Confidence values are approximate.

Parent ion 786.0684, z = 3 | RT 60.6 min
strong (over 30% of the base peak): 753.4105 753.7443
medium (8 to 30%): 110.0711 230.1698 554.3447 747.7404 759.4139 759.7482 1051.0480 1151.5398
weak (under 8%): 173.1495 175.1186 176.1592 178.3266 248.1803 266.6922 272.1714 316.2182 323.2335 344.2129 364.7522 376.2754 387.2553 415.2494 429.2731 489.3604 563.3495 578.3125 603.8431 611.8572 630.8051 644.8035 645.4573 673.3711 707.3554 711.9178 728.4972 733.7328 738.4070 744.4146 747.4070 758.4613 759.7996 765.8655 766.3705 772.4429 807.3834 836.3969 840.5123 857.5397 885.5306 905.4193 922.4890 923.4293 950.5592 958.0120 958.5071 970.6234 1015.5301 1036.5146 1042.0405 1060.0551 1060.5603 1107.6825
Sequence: (tmt)-NAYEESLDHLET(ph)LK(tmt)R (prob. 99%)
Chemical formula: C94[13C]8H165N24[15N]2O35P
Share of listed intensity explained: 41%
Backbone bonds with an ion: 13 of 14
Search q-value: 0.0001
Protein match: Myosin-1 (Myh1, Q5SX40)
Protein positions: 1493-1507
Protein's organism: Mus musculus
Peaks accounted for: 110.0711 [Imm-H], 175.1186 [y1], 230.1698 [intact tag], 266.6922 [y2++], 316.2182 [a1], 323.2335 [y3++], 344.2129 [b1], 364.7522 [y4-H3PO4++], 387.2553 [a2], 415.2494 [b2], 429.2731 [y5-H3PO4++], 554.3447 [y7-H3PO4++], 578.3125 [b3], 611.8572 [y8-H3PO4++], 644.8035 [b9++], 645.4573 [y3], 707.3554 [b4], 711.9178 [y10-H3PO4++], 728.4972 [y4-H3PO4], 753.4105 [prec-H3PO4+++], 765.8655 [b11++], 766.3705 [b11++ M+1], 807.3834 [b12-H3PO4++], 836.3969 [b5], 857.5397 [y5-H3PO4], 905.4193 [b6-H2O], 922.4890 [y13-H3PO4++], 923.4293 [b6], 958.0120 [y14-H3PO4++], 958.5071 [y14-H3PO4++ M+1], 970.6234 [y6-H3PO4], 1036.5146 [b7], 1107.6825 [y7-H3PO4], 1151.5398 [b8]

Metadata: The biological source of the sample is Mus musculus. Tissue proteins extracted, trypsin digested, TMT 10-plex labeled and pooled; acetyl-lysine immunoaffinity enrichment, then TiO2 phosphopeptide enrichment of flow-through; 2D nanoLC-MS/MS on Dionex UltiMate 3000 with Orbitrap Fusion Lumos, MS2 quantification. Experimental condition: strain: C57BL/6J; material: quadriceps muscle; extract: TiO2 phosphopeptide enrichment (acetyl-lysine flow-through); sex: male; mixed groups: young, aged, aged + Corylin, pooled reference. The proteins had been digested by trypsin. Instrument for these spectra: Orbitrap Fusion Lumos.